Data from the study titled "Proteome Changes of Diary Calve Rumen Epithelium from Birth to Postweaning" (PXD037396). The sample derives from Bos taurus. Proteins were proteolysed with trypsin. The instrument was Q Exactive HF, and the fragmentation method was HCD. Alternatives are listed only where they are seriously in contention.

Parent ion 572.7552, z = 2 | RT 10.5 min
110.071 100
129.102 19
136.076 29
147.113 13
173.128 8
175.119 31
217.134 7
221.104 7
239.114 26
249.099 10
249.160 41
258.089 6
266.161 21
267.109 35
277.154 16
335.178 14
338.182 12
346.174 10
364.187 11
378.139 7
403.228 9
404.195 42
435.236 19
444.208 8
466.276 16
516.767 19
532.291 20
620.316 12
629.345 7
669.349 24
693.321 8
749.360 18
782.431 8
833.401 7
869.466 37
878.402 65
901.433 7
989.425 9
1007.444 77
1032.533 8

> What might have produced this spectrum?
HEEEMNSLR
Assignment confidence: secure, 99%

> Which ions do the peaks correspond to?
[(110.071, "immonium H"), (175.119, "y1"), (239.114, "a2"), (249.099, "b2-18"), (267.109, "b2"), (378.139, "b3-18"), (620.316, "y5"), (749.360, "y6"), (878.402, "y7"), (989.425, "y8-18"), (1007.444, "y8")]

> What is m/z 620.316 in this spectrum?
The peak at m/z 620.316 comes from y5, that is, the last 5 residues (MNSLR), charge 1+.

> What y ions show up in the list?
y1, y5, y6, y7 and y8.

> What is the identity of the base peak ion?
The ion immonium H accounts for m/z 110.071: the immonium ion of histidine.